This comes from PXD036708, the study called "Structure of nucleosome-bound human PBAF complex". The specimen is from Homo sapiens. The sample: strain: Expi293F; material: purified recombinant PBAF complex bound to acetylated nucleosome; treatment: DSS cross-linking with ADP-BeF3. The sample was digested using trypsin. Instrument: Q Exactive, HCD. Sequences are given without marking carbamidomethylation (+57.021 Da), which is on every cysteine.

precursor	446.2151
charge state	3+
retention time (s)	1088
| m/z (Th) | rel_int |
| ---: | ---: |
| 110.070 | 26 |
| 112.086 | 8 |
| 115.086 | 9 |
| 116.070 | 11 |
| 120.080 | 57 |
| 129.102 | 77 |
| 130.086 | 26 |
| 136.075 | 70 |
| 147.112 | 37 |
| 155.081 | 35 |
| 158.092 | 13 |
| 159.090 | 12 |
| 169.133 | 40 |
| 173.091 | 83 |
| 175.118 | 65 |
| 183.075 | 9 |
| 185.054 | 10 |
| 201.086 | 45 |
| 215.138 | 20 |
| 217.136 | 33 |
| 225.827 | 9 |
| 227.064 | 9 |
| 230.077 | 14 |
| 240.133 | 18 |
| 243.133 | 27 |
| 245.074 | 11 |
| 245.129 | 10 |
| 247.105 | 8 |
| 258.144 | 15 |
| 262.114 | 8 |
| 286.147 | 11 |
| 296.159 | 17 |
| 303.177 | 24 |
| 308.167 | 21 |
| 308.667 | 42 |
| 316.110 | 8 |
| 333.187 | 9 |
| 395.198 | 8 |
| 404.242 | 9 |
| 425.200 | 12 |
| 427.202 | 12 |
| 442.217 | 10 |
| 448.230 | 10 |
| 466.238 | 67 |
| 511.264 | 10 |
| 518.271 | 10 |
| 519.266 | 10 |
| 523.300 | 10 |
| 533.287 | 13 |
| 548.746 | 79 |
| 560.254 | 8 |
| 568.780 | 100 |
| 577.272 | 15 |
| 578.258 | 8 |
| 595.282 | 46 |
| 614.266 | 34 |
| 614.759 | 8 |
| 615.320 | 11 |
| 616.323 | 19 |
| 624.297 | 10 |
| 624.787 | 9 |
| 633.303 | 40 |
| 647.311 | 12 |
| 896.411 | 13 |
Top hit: AEDNFNLEKEK
Reliability: high
Alternatives: none found
Precursor error: -5.4 ppm | Matched intensity: 36% | Cleavages seen: 6 of 10 | From protein: Protein polybromo-1 (PBRM1, Q86U86) | Protein positions: 1121-1131 | Species: Homo sapiens | Measured neutral mass: 1335.623 Da
Ions assigned:
147.11	y1+
404.24	y3+
533.29	y4+
511.26	y8++
568.78	y9++
633.30	y10++
201.09	b2+
316.11	b3+
129.10	y1-H2O+
130.09	y1-NH3+
258.14	y2-H2O+
560.25	y9-NH3++
624.30	y10-H2O++
624.79	y10-NH3++
183.08	b2-H2O+
173.09	a2+
120.08	imm(F)